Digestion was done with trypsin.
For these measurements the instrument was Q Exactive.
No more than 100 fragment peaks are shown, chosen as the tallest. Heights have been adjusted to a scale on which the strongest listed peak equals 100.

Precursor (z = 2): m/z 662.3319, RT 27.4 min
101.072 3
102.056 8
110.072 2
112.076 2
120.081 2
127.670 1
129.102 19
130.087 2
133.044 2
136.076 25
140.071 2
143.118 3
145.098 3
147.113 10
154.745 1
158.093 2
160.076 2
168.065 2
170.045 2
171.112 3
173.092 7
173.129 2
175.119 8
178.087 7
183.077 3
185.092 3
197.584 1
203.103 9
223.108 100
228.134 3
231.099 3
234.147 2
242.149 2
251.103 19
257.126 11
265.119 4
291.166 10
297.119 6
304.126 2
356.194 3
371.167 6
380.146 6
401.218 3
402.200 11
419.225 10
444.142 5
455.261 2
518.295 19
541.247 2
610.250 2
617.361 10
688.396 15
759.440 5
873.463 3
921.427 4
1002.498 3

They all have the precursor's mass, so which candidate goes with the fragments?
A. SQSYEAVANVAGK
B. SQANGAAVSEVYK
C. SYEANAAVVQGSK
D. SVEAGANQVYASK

C, i.e. SYEANAAVVQGSK.

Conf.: very high, 99%
Peak identities:
101.072,Q immonium
102.056,E immonium
129.102,y1-H2O
130.087,y1-NH3
136.076,Y immonium
143.118,int AV-CO
147.113,y1
171.112,int AV
223.108,a2
228.134,int VQ
234.147,y2
242.149,int AAV
251.103,b2
257.126,int ANA
291.166,y3
356.194,int NAAV
380.146,b3
401.218,y4-H2O
402.200,y4-NH3
419.225,y4
518.295,y5
617.361,y6
688.396,y7
759.440,y8